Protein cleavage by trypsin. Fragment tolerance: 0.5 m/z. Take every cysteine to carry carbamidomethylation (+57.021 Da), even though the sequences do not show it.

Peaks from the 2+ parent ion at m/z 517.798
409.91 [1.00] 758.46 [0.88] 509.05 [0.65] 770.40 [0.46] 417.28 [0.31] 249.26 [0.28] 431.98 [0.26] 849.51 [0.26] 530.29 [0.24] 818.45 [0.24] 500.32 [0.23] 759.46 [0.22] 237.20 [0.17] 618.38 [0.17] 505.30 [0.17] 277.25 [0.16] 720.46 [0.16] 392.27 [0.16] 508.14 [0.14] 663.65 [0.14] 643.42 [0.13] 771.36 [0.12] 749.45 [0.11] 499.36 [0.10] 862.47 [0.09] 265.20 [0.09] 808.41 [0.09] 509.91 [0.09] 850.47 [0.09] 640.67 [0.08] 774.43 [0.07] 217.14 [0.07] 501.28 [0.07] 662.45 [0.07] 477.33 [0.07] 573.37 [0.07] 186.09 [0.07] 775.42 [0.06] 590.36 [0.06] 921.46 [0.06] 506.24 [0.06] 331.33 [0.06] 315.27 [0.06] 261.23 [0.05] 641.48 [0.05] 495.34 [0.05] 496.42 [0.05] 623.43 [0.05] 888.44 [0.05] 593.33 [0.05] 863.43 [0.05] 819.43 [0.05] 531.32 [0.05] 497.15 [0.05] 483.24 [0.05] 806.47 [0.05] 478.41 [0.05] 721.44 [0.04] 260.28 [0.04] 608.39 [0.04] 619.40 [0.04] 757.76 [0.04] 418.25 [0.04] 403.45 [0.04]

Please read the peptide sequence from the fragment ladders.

The 2+ precursor ion, m/z 517.798, has neutral mass 1033.581 Da.

y-ion series, C-terminus onward, starting at 19.018 (water plus a proton):
y2 261.23: +242.21 = a gap that could be E + L/I, or K/Q + N
y? 417.28: +156.05 = a gap that could be R, or G + V
y? 530.29: +113.01 = L/I
y? 643.42: +113.13 = L/I
y? 758.46: +115.04 = D
y? 921.46: +163.00 = Y
Last y ion to whole peptide (MH+): 113.13 = L/I

Starting from a proton (1.007), the b series reads from the N-terminus:
b2 277.25: +276.24 = a gap that could be E + F, or E + M(+15.99), or L/I + Y
b3 392.27: +115.02 = D
b4 505.30: +113.03 = L/I
b5 618.38: +113.08 = L/I
b? 774.43: +156.05 = a gap that could be R, or G + V
b? 888.44: +114.01 = N
MH+ less water exceeds the last b ion by 128.14, corresponding to K/Q

Partial sequence: LYDLL[156.05]N(K/Q). L = Leu or Ile.

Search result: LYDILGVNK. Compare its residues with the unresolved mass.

156.05: GV, 156.090 by calculation
Its calculated mass is 1033.581 Da, and the precursor gives 1033.581.

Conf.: 99%
Fragment matches: 249.26 is a2; 261.23 is y2; 277.25 is b2; 392.27 is b3; 417.28 is y4; 418.25 is y4 isotope; 477.33 is a4; 505.30 is b4; 506.24 is b4 isotope; 509.05 is parent-H2O++; 530.29 is y5; 531.32 is y5 isotope; 590.36 is a5; 618.38 is b5; 619.40 is b5 isotope; 643.42 is y6; 758.46 is y7; 759.46 is y7 isotope; 774.43 is b7; 888.44 is b8; 921.46 is y8